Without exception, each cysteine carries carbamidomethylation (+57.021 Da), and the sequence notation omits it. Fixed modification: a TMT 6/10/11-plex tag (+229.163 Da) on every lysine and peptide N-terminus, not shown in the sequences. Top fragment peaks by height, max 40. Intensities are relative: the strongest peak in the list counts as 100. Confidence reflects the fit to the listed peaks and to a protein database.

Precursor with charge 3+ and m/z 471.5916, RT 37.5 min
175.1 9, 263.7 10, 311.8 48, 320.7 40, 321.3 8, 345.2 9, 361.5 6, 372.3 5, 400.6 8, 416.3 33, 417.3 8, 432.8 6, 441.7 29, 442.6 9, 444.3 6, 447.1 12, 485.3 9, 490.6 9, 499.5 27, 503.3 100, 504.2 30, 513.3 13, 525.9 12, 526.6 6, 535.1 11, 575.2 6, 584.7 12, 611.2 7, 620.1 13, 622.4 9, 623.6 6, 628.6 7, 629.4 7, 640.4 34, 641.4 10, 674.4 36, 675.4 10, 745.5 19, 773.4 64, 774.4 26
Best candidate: GLCGGVHSAVAR
Estimated confidence: near certain
Mass error: -1.9 ppm | Neutral mass: 1411.753 Da | Order not fixed by the main ion series: G1-G5
Fragment annotation:
175.1 y1
345.2 y3
416.3 y4
503.3 y5
640.4 y6
320.7 y6++
674.4 b5
773.4 b6
499.5 b8++
535.1 b9++
584.7 b10++
620.1 b11++
485.3 y5-H2O
622.4 y6-H2O
311.8 y6-H2O++
525.9 b9-H2O++
372.3 a2
417.3 y4 13C
504.2 y5 13C
641.4 y6 13C
675.4 b5 13C
774.4 b6 13C

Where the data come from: Species sampled: Pelagomonas calceolata. Recorded for this sample: strain: CCMP1756; material: cells; medium: Aquil synthetic seawater; mixed conditions: iron replete, deplete and resupply at high and low light, day and night, plus pooled reference; fraction: 10. The sample was digested using trypsin. How were the spectra acquired? On LTQ Orbitrap Velos, using CID. Fragment m/z values are accurate only to about 0.5.